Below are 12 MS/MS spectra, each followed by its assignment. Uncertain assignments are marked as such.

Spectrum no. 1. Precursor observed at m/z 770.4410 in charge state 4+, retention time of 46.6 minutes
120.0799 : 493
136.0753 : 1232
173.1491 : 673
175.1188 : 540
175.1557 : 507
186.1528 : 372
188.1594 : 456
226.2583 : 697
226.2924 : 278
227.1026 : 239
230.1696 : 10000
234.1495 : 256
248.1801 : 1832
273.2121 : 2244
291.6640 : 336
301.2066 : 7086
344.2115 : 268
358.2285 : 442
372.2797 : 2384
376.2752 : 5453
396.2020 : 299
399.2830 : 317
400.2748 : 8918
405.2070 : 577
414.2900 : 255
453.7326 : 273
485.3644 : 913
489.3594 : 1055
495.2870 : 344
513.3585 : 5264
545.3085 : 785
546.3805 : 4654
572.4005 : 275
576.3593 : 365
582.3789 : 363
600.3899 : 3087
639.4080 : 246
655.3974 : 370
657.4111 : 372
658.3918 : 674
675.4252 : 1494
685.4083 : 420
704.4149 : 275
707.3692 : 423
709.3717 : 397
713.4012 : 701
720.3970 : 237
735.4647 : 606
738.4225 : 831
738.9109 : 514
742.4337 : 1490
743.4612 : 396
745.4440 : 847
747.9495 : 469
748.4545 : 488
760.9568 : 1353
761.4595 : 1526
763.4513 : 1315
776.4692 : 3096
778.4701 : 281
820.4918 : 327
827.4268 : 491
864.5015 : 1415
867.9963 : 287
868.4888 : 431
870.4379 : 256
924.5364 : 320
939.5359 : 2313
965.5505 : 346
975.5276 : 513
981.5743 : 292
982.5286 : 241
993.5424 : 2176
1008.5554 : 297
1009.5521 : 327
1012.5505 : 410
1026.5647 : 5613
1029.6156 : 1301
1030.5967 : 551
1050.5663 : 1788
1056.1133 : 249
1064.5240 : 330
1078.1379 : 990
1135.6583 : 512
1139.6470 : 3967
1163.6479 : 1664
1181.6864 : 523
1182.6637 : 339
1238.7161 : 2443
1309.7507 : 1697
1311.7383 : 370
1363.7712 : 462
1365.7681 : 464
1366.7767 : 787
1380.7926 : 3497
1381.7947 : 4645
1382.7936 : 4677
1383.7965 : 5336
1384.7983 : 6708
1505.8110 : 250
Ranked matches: no peptide assigned

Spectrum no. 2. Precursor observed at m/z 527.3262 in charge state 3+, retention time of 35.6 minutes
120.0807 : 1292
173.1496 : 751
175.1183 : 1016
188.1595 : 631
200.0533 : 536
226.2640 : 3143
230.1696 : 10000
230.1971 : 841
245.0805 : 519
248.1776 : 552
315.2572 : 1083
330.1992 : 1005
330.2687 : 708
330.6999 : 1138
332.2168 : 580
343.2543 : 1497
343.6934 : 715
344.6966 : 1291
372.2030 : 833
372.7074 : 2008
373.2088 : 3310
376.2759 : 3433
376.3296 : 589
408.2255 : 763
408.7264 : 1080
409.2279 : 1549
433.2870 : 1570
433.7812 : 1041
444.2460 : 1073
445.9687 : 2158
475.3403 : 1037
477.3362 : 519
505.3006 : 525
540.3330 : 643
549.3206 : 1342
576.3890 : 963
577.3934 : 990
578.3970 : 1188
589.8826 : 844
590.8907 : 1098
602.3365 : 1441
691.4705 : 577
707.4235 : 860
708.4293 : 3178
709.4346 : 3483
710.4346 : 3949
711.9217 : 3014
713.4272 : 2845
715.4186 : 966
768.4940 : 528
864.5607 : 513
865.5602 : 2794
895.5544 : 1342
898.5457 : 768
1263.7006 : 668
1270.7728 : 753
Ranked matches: unidentified

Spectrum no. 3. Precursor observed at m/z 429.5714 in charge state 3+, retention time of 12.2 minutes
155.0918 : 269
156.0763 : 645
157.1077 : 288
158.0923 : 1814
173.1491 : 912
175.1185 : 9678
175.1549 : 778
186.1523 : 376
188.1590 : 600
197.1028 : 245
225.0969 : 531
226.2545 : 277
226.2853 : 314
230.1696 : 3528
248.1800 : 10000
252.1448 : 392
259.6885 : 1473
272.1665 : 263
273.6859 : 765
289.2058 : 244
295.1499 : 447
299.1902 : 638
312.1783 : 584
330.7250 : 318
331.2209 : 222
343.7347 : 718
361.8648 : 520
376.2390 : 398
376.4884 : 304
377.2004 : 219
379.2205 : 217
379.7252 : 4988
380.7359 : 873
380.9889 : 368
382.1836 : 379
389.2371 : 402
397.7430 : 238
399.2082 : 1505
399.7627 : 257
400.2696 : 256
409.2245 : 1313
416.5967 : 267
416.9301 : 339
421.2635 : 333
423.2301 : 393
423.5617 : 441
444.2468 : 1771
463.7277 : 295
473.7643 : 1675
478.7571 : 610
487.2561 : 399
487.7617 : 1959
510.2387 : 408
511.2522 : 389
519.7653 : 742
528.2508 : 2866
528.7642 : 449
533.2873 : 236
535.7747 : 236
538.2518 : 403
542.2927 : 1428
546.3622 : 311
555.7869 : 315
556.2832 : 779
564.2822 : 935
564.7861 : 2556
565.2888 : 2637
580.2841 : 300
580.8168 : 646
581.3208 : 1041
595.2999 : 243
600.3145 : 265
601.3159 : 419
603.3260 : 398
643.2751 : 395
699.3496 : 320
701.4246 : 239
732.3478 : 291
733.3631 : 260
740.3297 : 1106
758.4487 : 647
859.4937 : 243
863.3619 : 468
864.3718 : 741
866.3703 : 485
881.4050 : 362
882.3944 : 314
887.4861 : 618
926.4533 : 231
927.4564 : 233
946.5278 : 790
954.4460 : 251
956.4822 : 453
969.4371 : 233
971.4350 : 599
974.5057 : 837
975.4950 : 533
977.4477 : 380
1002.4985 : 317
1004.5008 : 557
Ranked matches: no confident match

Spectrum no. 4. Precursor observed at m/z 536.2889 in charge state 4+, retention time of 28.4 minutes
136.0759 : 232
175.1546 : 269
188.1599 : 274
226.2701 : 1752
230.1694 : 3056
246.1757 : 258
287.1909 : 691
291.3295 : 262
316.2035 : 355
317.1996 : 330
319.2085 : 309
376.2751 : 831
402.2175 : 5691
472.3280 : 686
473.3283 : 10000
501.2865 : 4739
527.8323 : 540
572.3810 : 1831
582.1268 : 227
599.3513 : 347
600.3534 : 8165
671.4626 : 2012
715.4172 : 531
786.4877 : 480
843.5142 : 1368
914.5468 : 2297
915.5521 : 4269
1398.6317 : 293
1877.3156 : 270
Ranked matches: no peptide assigned

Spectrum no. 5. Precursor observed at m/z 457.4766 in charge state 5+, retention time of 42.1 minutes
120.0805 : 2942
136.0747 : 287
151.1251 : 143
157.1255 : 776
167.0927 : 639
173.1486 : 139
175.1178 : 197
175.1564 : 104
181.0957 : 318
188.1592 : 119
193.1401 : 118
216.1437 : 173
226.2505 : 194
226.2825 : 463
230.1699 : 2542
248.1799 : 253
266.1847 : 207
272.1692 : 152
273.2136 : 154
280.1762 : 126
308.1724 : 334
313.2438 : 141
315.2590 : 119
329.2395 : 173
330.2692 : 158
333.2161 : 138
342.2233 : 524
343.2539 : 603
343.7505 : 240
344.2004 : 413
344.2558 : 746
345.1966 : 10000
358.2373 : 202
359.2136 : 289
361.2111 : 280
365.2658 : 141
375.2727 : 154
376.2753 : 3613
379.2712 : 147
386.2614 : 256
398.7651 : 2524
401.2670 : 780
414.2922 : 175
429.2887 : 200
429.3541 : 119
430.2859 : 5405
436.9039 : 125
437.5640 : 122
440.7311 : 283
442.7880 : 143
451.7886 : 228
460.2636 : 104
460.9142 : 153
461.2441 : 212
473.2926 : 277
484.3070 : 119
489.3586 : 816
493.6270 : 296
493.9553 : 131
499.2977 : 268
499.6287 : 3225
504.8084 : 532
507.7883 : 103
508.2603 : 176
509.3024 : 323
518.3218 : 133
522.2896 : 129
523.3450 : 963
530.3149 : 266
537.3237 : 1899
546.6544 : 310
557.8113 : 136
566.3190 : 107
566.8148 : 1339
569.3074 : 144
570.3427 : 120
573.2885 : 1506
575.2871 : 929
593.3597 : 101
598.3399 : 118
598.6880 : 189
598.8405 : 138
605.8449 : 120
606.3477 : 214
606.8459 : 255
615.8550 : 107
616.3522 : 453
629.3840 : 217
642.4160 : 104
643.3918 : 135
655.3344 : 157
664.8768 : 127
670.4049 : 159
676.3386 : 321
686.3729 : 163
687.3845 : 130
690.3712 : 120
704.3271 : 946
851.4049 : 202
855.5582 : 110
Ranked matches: unassigned

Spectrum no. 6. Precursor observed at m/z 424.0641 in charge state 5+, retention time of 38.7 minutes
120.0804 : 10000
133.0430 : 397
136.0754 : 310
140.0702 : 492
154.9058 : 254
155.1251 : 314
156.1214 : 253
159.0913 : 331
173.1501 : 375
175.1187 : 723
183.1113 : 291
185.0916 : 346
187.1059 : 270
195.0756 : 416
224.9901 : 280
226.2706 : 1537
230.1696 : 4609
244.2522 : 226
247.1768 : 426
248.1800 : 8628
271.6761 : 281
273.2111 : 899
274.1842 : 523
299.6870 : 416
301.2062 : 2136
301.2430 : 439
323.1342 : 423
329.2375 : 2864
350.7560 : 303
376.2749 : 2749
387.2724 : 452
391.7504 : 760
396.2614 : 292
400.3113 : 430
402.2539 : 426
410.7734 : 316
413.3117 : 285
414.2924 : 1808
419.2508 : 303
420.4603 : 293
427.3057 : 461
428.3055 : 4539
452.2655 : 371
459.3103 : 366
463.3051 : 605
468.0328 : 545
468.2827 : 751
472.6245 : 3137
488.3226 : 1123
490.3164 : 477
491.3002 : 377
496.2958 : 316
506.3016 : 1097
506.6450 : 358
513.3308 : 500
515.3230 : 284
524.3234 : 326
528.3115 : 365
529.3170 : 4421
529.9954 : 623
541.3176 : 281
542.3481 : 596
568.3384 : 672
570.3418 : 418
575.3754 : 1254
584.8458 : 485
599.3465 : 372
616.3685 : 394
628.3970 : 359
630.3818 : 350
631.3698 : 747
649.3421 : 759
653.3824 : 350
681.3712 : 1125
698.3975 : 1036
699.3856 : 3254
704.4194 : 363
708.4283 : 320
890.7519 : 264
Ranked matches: none found

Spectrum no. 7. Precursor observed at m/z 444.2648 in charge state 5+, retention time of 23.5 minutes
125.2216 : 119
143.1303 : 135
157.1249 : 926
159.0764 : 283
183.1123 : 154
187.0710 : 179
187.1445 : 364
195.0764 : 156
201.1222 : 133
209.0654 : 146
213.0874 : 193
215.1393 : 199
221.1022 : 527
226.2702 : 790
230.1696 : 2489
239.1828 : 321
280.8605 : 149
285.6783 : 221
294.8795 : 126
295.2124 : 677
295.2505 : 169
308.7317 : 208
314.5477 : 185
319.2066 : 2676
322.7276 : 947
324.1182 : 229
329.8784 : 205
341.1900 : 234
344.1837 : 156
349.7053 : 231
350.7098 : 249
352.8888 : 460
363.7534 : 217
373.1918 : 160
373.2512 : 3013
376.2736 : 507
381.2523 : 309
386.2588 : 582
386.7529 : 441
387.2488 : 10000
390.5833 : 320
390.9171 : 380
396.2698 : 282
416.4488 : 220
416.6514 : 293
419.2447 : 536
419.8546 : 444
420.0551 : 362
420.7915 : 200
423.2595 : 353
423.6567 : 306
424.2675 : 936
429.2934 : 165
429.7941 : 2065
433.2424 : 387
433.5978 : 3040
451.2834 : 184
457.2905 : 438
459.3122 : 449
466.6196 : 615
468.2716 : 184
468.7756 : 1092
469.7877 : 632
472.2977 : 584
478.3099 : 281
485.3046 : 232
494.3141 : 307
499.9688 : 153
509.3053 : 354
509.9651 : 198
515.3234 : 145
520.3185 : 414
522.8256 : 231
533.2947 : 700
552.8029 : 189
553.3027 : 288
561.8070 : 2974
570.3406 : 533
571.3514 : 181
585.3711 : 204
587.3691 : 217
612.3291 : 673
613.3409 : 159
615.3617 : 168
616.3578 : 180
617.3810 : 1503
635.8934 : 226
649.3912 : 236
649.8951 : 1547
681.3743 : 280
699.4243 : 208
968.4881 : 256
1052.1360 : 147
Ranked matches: unassigned

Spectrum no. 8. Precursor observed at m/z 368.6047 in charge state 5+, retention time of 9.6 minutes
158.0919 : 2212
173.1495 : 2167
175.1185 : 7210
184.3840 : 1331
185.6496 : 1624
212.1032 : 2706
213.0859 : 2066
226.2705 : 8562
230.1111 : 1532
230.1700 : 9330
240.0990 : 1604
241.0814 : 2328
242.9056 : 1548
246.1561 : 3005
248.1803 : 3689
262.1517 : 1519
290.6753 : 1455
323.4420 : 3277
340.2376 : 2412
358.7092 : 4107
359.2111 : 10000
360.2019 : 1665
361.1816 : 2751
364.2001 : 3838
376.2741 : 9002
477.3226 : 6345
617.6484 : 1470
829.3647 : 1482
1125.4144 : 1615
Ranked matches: no peptide assigned

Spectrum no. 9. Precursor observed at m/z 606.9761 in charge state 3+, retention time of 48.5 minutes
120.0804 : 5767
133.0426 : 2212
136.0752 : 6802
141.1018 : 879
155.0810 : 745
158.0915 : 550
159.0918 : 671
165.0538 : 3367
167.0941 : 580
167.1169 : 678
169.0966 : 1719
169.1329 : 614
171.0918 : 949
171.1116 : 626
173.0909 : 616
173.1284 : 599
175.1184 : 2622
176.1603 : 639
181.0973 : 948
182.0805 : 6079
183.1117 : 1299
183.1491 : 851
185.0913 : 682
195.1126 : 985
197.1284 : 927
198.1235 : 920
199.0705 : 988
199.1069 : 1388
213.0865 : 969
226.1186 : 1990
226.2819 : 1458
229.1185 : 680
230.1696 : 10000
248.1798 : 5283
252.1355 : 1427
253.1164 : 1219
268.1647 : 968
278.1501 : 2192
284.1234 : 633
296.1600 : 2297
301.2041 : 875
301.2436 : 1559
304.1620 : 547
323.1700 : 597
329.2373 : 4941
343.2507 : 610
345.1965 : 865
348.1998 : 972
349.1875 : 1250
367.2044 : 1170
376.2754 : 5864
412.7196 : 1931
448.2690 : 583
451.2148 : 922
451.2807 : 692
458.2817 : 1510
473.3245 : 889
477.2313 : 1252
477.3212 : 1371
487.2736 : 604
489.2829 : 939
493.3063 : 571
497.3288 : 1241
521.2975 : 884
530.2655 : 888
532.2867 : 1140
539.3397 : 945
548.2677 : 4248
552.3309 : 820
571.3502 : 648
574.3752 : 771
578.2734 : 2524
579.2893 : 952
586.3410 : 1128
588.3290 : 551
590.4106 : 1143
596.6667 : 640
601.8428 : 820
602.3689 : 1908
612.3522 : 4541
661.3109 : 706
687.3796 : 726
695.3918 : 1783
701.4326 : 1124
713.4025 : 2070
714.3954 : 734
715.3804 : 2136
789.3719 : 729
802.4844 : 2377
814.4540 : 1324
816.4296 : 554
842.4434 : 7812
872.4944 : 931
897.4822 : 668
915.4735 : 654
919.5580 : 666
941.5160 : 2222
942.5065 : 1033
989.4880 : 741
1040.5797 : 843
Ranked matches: no peptide assigned

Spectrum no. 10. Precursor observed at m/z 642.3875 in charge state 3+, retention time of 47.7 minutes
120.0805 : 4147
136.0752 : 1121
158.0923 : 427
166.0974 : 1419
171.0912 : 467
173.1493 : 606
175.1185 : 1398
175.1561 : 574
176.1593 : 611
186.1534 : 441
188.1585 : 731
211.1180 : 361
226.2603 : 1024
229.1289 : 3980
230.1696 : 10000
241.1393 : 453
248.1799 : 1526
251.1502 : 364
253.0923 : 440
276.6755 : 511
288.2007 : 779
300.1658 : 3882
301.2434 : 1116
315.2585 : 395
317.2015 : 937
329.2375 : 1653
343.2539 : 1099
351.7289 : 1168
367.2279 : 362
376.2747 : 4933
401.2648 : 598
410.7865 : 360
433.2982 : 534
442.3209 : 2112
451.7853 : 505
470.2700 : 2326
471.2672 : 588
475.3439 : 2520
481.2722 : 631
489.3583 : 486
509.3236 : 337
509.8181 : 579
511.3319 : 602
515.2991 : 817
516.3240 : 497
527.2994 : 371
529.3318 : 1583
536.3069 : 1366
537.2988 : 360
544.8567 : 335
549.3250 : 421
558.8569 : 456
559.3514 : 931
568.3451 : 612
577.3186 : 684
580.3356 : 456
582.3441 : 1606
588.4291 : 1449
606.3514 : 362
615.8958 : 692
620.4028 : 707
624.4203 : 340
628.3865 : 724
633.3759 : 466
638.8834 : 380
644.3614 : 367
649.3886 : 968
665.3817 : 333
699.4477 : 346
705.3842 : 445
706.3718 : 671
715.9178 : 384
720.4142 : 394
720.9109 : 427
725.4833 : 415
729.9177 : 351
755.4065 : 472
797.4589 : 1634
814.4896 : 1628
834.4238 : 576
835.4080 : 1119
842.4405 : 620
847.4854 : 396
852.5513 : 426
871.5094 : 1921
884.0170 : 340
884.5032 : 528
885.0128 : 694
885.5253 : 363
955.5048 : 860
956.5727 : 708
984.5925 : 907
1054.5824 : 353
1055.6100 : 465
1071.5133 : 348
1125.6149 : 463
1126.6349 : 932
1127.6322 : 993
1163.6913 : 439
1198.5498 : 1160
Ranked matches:
  (+229.16)-K(+229.16)DVTFNIIC(+57.02)K(+229.16)	85%
  something else	15%
Chemical formula: C79[13C]12H152N17[15N]3O22S | Explained intensity: 27% | Organism: Homo sapiens
Peak assignments: 120.0805 [Imm-F], 230.1696 [whole tag], 351.7289 [b2²⁺], 376.2747 [y1], 401.2648 [b3²⁺], 451.7853 [b4²⁺], 516.3240 [b5-H2O²⁺], 536.3069 [y2], 582.3441 [b6²⁺], 638.8834 [b7²⁺], 649.3886 [y3], 1163.6913 [b6]

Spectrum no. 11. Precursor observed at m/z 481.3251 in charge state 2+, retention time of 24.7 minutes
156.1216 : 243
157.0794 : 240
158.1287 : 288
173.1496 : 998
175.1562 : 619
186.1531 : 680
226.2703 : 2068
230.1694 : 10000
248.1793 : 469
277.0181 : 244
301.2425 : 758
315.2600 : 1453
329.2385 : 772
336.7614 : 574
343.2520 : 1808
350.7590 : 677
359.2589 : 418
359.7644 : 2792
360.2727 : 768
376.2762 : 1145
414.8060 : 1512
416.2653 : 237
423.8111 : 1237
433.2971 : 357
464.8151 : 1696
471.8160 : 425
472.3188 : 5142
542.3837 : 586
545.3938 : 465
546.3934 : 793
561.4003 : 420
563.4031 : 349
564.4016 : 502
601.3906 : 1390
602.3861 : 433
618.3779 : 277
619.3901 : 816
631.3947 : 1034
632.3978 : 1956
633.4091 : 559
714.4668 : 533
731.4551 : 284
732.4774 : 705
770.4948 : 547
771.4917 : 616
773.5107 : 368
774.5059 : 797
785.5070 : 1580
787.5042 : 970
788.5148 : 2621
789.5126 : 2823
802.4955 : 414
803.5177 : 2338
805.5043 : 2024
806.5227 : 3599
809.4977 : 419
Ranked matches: unknown

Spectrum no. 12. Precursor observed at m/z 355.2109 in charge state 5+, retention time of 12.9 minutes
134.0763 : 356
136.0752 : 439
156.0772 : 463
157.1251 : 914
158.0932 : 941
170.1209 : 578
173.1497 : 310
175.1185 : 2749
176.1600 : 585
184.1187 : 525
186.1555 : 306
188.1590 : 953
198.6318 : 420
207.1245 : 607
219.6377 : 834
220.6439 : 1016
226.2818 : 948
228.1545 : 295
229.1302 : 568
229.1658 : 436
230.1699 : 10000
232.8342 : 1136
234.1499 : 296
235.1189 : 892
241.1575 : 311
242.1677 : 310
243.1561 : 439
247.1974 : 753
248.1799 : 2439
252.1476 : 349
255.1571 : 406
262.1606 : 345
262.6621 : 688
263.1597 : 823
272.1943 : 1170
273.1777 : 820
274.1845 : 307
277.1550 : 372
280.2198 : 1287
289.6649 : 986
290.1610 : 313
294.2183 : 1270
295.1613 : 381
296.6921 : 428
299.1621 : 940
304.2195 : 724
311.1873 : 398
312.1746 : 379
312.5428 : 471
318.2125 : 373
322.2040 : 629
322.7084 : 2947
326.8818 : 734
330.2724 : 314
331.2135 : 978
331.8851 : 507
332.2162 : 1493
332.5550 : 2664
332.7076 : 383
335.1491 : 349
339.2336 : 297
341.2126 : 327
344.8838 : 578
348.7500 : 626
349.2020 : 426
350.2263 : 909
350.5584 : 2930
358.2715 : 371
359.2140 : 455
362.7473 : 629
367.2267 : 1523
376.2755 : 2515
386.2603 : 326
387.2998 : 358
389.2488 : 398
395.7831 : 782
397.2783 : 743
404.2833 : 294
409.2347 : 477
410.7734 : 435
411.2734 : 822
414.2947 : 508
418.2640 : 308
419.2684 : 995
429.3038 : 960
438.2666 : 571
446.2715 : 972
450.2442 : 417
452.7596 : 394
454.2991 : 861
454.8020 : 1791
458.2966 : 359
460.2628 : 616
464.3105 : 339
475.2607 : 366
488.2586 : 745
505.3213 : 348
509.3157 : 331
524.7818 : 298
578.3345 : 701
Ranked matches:
  (+229.16)-K(+229.16)HEEEREK(+229.16)	60%
  something else	40%
Peak assignments: 230.1699 [whole tag], 242.1677 [b2³⁺], 294.2183 [b1²⁺], 322.2040 [y3-H2O²⁺], 331.2135 [y3²⁺], 362.7473 [b2²⁺], 376.2755 [y1], 418.2640 [b3-H2O²⁺], 460.2628 [y5²⁺], 505.3213 [y2], 524.7818 [y6²⁺]

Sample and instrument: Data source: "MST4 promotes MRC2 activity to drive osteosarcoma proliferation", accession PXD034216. Sample source (organism): Homo sapiens. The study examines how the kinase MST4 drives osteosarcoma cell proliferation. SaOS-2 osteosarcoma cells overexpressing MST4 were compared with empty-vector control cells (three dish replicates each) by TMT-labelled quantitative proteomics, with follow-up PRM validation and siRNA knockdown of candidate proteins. Sample details: strain: SaOS-2; material: osteosarcoma cells; tmt mix: MST4 overexpression and empty vector control, three replicates each. For digestion, trypsin was used. Tandem mass spectra were obtained on Orbitrap Fusion by means of HCD fragmentation.